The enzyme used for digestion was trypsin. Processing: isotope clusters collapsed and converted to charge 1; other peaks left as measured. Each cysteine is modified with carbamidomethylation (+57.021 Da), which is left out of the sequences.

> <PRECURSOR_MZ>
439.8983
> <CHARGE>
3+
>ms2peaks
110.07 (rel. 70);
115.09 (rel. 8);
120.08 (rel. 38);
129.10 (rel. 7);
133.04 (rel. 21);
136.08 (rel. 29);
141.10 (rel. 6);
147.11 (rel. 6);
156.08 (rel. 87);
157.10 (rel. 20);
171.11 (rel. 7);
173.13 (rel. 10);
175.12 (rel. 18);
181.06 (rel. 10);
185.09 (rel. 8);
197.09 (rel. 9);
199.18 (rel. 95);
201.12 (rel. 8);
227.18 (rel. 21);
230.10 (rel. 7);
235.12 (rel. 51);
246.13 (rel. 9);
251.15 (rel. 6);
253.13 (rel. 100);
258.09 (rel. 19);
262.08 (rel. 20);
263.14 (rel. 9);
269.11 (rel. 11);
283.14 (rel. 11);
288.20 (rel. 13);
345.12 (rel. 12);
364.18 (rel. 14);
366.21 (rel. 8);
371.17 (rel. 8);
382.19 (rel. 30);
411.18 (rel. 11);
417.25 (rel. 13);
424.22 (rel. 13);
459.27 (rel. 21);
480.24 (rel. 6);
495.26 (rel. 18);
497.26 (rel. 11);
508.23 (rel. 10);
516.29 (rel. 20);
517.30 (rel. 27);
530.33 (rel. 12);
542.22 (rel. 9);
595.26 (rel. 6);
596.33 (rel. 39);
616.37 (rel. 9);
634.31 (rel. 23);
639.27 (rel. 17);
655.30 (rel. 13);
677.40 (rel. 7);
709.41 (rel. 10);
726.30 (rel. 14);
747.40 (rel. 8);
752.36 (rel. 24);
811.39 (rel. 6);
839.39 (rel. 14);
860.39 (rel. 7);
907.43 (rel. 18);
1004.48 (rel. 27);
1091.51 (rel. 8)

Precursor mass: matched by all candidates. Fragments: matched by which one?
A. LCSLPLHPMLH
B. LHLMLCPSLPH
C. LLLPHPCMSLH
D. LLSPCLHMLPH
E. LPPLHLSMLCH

D
Count the b and y ions that match: 4 for A, 4 for B, 3 for C, 10 for D and 1 for E.

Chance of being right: 99%
Ions assigned: [(110.07, "immonium H"), (133.04, "immonium C(cam)"), (156.08, "y(1)"), (199.18, "a(2)"), (227.18, "b(2)"), (235.12, "y(2)-18"), (253.13, "y(2)"), (345.12, "internal SPC"), (366.21, "y(3)"), (371.17, "internal PCL"), (382.19, "internal LHM"), (411.18, "internal CLH"), (497.26, "y(4)"), (508.23, "internal PCLH"), (542.22, "internal CLHM"), (634.31, "y(5)"), (639.27, "internal PCLHM"), (747.40, "y(6)"), (752.36, "internal PCLHML"), (907.43, "y(7)"), (1004.48, "y(8)"), (1091.51, "y(9)")]